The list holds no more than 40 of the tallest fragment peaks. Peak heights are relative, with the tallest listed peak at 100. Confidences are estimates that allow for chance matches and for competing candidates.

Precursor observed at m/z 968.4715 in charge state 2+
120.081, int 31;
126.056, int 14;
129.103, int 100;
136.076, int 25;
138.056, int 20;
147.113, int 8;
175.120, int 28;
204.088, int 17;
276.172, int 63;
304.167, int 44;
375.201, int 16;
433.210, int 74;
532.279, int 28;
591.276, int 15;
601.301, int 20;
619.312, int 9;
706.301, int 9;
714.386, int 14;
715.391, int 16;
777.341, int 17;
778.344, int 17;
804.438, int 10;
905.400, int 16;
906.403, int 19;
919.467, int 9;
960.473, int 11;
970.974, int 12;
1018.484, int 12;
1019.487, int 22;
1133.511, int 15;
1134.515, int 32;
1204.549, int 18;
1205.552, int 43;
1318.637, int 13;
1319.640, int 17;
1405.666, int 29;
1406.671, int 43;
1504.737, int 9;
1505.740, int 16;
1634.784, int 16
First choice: (cam)-VFEVSLADLQADTDAER (confidence 75%)
Measured neutral mass: 1934.928 Da
Fragment ions:
imm F	120.081
a1+	129.103
y1+	175.120
a2+	276.172
b2+	304.167
y3+	375.201
b3+	433.210
b4+	532.279
y5+	591.276
b5-H2O+	601.301
b5+	619.312
y6+	706.301
b6-H2O+	714.386
y7+	777.341
y7+ iso1	778.344
y8+	905.400
y9+	1018.484
y10+	1133.511
y11+	1204.549

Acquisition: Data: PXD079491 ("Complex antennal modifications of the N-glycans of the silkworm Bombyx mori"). Sample source (organism): Bombyx mori. Experimental condition: extract: HILIC glycopeptide enrichment, trypsin in-solution digest. The proteins had been digested by trypsin. Spectra were recorded on Q Exactive HF using HCD fragmentation.